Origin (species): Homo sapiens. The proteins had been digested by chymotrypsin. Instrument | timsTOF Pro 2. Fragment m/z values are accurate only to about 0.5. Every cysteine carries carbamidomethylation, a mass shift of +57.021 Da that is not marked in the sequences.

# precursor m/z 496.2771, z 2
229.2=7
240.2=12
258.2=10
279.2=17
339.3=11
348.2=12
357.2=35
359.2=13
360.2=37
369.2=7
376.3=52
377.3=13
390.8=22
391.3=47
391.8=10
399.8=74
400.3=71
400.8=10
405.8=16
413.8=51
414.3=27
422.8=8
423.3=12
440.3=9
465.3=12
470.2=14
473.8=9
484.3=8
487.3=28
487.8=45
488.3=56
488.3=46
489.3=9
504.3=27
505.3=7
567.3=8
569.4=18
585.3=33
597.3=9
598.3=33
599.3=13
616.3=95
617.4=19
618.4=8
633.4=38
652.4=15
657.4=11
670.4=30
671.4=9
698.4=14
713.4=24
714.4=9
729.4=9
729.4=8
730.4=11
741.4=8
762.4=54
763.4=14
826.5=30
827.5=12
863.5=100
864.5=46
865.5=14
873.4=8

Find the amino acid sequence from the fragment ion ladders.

The precursor appears at m/z 496.2771 with charge 2+; its neutral mass is 990.540 Da.

y ladder from the C-terminus, baseline water + proton = 19.018:
y2 279.2: +260.2 = perhaps E + M, or F + L/I, or L/I + M(+15.99), or P + Y (order unknown)
y3 376.3: +97.1 = P
y4 504.3: +128.0 = K/Q
y5 633.4: +129.1 = E
y6 762.4: +129.0 = E
y7 863.5: +101.1 = T
What remains between the final y ion and the whole peptide (MH+)? 128.0 = K/Q

The b series goes from the N-terminus, and its starting value is a proton (1.007):
b(n) 359.2: +358.2 = a gap of unknown composition
b(n) 488.3: +129.1 = E
b(n) 616.3: +128.0 = K/Q
b(n) 713.4: +97.1 = P
b(n) 826.5: +113.1 = L/I
What remains between the final b ion and the whole peptide (MH+, less water)? 147.0 = F

The peptide in the match is KTEEKPIF, at 990.539 Da by calculation. The masses do not tell L from I or K from Q, so that choice is not read from the ladders.

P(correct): 99%
What each peak is: 279.2 = y2, 376.3 = y3, 504.3 = y4, 633.4 = y5, 762.4 = y6, 863.5 = y7, 359.2 = b3, 488.3 = b4, 616.3 = b5, 713.4 = b6, 357.2 = b6 2+, 826.5 = b7, 413.8 = b7 2+, 470.2 = b4-H2O, 598.3 = b5-H2O, 377.3 = y3 M+1, 505.3 = y4 M+1, 617.4 = b5 M+1, 714.4 = b6 M+1, 763.4 = y6 M+1, 827.5 = b7 M+1, 864.5 = y7 M+1